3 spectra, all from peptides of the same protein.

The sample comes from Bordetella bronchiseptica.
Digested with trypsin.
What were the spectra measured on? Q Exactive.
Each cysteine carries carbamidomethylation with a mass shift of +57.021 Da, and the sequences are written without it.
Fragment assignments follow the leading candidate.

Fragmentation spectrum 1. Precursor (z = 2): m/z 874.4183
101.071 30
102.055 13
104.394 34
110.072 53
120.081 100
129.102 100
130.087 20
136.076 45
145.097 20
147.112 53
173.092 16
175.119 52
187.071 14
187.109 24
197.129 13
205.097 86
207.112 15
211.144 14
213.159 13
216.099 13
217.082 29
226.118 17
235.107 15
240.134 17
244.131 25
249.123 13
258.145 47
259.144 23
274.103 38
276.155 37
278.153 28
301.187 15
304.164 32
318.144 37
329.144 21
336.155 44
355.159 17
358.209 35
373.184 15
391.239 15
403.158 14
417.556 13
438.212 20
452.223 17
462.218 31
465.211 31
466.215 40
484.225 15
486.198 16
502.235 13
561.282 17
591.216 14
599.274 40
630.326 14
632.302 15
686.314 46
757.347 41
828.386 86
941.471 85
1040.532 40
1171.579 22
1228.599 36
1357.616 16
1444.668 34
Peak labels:
147.112  y_1 +K
276.155  y_2 +E
462.218  y_4 +AD
599.274  y_5 +H
686.314  y_6 +S
757.347  y_7 +A
828.386  y_8 +A
941.471  y_9 +L
1040.532  y_10 +V
1171.579  y_11 +M
1228.599  y_12 +G
1444.668  y_14 +SE
205.097  b_2 +FG
304.164  b_3 +V
129.102  y_1-H2O
130.087  y_1-NH3
258.145  y_2-H2O
373.184  b_4-H2O
502.235  b_5-H2O
187.071  int. EG
187.109  int. VS
213.159  int. VL
217.082  int. SE
226.118  int. GVS-H2O
244.131  int. GVS
274.103  int. SEG
102.055  imm E
110.072  imm H
120.081  imm F
Proposed peptides:
- FGVSEGMVLAASHADEK, 0.99

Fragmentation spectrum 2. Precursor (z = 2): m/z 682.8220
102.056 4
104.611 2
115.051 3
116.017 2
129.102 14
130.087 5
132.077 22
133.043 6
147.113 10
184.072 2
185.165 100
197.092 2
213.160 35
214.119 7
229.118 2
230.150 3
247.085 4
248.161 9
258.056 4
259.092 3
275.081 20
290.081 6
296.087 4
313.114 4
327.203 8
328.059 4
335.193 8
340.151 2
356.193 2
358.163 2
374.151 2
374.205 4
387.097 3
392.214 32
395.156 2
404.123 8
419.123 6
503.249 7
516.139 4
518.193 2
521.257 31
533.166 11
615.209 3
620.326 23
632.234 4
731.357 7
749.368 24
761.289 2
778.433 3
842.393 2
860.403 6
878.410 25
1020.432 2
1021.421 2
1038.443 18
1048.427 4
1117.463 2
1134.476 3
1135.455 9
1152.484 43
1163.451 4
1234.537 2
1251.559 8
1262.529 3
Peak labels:
147.113  y_1 +K
248.161  y_2 +T
335.193  y_3 +S
392.214  y_4 +G
521.257  y_5 +E
620.326  y_6 +V
749.368  y_7 +E
878.410  y_8 +E
1038.443  y_9 +C
1152.484  y_10 +N
1251.559  y_11 +V
213.160  b_2 +IV
327.203  b_3 +N
129.102  y_1-H2O
130.087  y_1-NH3
230.150  y_2-H2O
374.205  y_4-H2O
503.249  y_5-H2O
731.357  y_7-H2O
860.403  y_8-H2O
1020.432  y_9-H2O
1021.421  y_9-NH3
1134.476  y_10-H2O
1135.455  y_10-NH3
1234.537  y_11-NH3
185.165  a_2
214.119  int. VN
229.118  int. EV
247.085  int. NC-CO
259.092  int. EE
275.081  int. NC
290.081  int. CE
340.151  int. EEV-H2O
358.163  int. EEV
374.151  int. VNC
404.123  int. NCE
419.123  int. CEE
518.193  int. CEEV
533.166  int. NCEE
102.056  imm E
133.043  imm C(cam)
Proposed peptides:
- IVNCEEVEGSTK, 0.99

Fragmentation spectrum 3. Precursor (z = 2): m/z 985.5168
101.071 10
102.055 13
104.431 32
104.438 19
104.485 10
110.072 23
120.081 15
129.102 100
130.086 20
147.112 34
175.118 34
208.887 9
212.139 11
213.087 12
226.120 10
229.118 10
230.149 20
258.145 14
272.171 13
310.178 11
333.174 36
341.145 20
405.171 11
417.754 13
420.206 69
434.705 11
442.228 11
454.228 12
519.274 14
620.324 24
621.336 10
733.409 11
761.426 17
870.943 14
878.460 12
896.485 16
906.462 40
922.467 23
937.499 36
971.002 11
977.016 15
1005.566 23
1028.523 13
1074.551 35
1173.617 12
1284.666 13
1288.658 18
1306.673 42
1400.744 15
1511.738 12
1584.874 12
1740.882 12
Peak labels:
147.112  y_1 +K
333.174  y_3 +GE
420.206  y_4 +S
519.274  y_5 +V
620.324  y_6 +T
733.409  y_7 +I
937.499  y_9 +GF
1074.551  y_10 +H
1173.617  y_11 +V
1400.744  y_13 +LN
1740.882  y_16 +PDQ
870.943  y_16++
230.149  b_2 +KT
442.228  b_4 +PD
896.485  b_8
129.102  y_1-H2O
130.086  y_1-NH3
258.145  y_2-H2O
212.139  b_2-H2O
310.178  b_3-NH3
878.460  b_8-H2O
977.016  parent-NH3++
213.087  int. PD
341.145  int. PDQ
454.228  int. PDQL
101.071  imm Q
102.055  imm E
110.072  imm H
120.081  imm F
Proposed peptides:
- KTPDQLNVHGFITVSGEK, 0.99

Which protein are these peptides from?
Methionine--tRNA ligase (metG, Q7WP45).

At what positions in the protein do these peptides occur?
KTPDQLNVHGFITVSGEK (324-341), IVNCEEVEGSTK (597-608), FGVSEGMVLAASHADEK (655-671).

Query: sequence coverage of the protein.
47 of 692 residues; coverage 7%.